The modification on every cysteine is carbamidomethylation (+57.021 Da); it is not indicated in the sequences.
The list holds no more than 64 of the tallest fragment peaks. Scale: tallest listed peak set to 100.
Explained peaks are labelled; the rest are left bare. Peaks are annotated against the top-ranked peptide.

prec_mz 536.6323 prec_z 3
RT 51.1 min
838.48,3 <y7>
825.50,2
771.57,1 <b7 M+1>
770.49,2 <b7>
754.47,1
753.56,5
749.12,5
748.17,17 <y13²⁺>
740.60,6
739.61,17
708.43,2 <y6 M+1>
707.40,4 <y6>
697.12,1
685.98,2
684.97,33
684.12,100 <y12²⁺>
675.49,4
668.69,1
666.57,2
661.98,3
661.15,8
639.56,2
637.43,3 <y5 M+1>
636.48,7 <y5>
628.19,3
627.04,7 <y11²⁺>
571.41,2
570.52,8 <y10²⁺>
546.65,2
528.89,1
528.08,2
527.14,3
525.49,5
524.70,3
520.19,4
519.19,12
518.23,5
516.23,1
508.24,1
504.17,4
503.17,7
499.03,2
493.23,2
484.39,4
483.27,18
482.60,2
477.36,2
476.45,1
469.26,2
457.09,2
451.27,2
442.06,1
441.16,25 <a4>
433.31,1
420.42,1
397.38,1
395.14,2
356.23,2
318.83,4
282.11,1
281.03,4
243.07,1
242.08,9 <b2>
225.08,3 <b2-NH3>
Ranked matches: {"LQNLSTLMAPTYKK": "high, 99%"}
Modifications: none
Formula: C72H122N18O21S
Mass error: -0.1 ppm
Intensity explained: 49%
Backbone bonds with an ion: 7 of 13
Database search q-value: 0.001
Species: Homo sapiens
Neutral mass: 1606.875 Da

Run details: Material from Homo sapiens was analysed. The proteins underwent trypsin digestion. Measured on LTQ Orbitrap Elite (CID). Fragments were measured at unit resolution, so match them within 0.5 m/z.